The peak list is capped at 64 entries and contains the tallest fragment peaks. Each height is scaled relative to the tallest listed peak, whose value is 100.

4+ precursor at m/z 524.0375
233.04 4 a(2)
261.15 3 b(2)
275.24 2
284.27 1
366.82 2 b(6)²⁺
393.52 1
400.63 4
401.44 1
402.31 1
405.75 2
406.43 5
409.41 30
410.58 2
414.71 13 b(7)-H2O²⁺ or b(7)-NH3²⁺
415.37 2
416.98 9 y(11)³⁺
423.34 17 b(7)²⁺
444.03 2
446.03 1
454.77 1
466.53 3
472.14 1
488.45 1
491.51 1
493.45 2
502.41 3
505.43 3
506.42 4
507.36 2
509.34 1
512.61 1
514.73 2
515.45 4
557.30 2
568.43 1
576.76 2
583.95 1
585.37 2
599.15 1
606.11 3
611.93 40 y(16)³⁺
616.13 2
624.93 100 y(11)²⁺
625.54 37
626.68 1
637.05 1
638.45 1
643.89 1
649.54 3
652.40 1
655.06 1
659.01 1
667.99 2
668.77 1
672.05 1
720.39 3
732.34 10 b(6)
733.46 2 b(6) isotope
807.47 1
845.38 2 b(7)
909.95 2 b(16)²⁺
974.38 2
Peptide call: FIDKNNLPFTLIADTDKK
Confidence: secure, 99%
Close rivals: none in contention
Modified residues: none
Monoisotopic mass: 2092.1205 Da
Mass error: +0.2 ppm
Cleavages seen: 4 of 17
From protein: thioredoxin-dependent peroxiredoxin (bcp, A0A0N7IAH4)
Residues: 79-96
Taxon: Bacteroides thetaiotaomicron

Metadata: Source organism: Bacteroides thetaiotaomicron. Sample details: strain: 3731. The proteins were cleaved with trypsin. For these measurements the instrument was LTQ Orbitrap Classic and fragmentation was done by CID. Fragment tolerance: 0.5 m/z.